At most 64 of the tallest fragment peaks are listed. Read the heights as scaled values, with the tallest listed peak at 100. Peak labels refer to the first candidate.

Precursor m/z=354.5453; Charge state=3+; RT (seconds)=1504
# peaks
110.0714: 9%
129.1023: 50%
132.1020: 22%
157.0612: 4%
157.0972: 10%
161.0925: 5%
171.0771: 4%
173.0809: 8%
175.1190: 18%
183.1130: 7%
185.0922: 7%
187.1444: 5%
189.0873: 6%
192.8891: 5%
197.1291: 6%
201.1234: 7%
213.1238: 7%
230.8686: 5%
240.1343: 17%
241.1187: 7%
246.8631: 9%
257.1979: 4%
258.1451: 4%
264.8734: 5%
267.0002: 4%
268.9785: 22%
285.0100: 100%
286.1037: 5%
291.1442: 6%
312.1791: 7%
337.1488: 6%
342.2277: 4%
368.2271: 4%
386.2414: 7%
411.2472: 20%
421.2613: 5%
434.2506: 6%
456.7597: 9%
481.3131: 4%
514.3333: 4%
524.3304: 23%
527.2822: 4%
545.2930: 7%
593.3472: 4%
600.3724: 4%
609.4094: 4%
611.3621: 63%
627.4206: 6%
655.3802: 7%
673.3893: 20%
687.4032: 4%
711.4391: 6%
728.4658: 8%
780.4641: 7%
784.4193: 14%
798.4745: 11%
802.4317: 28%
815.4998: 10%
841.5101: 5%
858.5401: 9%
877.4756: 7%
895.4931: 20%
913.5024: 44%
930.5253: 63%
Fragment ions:
  132.10 y1
  240.13 b2-H2O
  241.12 b2-NH3
  258.15 b2
  368.23 b3-H2O
  386.24 b3
  456.76 b8-H2O(2+)
  514.33 b4
  609.41 b5-H2O
  627.42 b5
  711.44 b6-NH3
  728.47 b6
  798.47 b7-NH3
  815.50 b7
  913.50 b8-NH3
  930.53 b8
Best candidate: KEKKLTSDL
Estimated confidence: 99%
Modified residues: none
Formula: C46H84N12O16
Theoretical neutral mass: 1060.6128 Da
Precursor mass error: +1.2 ppm
Cleavages seen: 7 of 8
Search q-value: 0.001
Protein: Ribosome-binding protein 1 (RRBP1, Q9P2E9)
Location: 1355-1363
Species: Homo sapiens
Neutral mass: 1060.614 Da

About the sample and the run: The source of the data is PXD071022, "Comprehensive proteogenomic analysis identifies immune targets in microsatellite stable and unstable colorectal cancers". Species: Homo sapiens. Sample conditions: material: primary tumor tissue (colon); clinical group: colorectal adenocarcinoma; extract: HLA class I peptides (W6/32 immunoprecipitation). Proteolytic digestion was not part of the sample preparation. Mass spectrometer used: Orbitrap Ascend.